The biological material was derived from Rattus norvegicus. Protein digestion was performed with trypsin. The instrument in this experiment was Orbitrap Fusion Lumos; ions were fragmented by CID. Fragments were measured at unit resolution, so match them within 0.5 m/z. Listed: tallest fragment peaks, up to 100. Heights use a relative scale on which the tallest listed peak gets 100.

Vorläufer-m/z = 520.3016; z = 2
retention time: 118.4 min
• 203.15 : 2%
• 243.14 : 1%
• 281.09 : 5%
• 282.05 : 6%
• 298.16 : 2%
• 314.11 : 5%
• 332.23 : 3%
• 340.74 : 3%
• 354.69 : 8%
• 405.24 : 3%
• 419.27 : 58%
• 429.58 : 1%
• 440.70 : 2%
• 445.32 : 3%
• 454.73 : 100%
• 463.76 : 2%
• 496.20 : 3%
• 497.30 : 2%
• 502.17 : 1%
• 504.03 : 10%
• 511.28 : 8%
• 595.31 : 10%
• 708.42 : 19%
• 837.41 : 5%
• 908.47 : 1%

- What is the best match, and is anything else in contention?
    [TMT6plex]-EHVIEAL	very strong, 98%

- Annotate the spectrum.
  203.15 → y2
314.11 → y3-H2O
332.23 → y3
354.69 → b4 2+
419.27 → b5 2+
445.32 → y4
454.73 → b6 2+
496.20 → b2
511.28 → parent-H2O 2+
595.31 → b3
708.42 → b4
837.41 → b5
908.47 → b6

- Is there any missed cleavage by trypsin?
  None.